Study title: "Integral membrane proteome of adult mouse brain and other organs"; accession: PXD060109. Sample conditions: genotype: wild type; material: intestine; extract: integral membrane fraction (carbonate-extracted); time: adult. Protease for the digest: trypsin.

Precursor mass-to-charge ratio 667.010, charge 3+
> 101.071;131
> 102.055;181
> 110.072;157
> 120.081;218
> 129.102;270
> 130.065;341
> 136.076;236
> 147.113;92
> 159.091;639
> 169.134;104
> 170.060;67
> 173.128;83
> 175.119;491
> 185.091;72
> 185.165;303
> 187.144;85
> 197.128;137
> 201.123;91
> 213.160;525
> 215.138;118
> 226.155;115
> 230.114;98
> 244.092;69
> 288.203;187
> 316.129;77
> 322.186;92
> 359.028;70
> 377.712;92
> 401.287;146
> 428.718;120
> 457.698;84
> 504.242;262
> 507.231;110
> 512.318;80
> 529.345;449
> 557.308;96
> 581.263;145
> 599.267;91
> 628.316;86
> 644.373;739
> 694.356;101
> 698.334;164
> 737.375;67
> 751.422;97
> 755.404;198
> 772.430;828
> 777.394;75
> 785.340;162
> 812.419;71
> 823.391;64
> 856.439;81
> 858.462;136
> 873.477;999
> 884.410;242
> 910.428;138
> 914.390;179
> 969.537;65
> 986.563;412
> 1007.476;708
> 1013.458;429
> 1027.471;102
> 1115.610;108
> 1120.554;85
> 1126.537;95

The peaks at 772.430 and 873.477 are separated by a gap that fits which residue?
The residue matching the gap of 101.047 is threonine (T), residue mass 101.048.

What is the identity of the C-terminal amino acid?
Arginine [R].

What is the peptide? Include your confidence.
VPKDEEWELTQDQLIR
Estimated confidence: near certain, 99%

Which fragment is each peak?
y7 (873.477), y6 (772.430), y5 (644.373), immonium W (159.091), y1 (175.119), y4 (529.345), b8 (1013.458), y8 (986.563), b7 (884.410), y6-NH3 (755.404), y2 (288.203), immonium E (102.055), b6 (698.334), int PKDEEW (785.340), y3 (401.287), b2 (197.128), immonium Q (101.071), int LT (215.138), int PK (226.155), b8++ (507.231), y9 (1115.610), a2 (169.134), int TQ (230.114), b9 (1126.537), y6-H2O++ (377.712), int PKDEE (599.267), int LT-CO (187.144), y4-NH3 (512.318), int EW (316.129), int QD (244.092), y8-NH3 (969.537)